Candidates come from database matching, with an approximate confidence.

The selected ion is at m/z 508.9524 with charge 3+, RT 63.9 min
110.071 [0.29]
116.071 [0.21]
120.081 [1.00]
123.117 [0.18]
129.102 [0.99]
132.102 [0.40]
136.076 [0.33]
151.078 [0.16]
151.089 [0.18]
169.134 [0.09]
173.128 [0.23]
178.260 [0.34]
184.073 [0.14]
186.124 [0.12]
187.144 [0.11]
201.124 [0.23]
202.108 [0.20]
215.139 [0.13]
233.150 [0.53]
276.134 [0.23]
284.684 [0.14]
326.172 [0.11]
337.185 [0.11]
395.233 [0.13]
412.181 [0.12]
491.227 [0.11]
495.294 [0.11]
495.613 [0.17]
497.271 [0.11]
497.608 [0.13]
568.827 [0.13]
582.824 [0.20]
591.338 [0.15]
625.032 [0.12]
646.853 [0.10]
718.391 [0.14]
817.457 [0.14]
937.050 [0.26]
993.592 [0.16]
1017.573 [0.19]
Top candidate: GKKEFQVSLFQTL
Probability correct: 0.99
Other candidates: none
PTMs: none; Precursor mass error: +0.4 ppm; Organism: Homo sapiens; Observed mass: 1523.835 Da
Peak annotations:
mz,ion
132.102,y1 +L
233.150,y2 +T
186.124,b2 +GK
718.391,b6
817.457,b7 +V
1017.573,b9 +SL
582.824,b10 2+ +F
646.853,b11 2+ +Q
215.139,y2-H2O
120.081,imm. F

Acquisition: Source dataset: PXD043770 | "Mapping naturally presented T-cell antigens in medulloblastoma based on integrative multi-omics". Species: Homo sapiens. Sample details: material: brain tumor tissue; clinical group: medulloblastoma; extract: HLA class II immunoprecipitation (Tü39 and L243). The peptides were not produced by a protease digestion step. Recorded with HCD fragmentation (instrument: Orbitrap Fusion Lumos).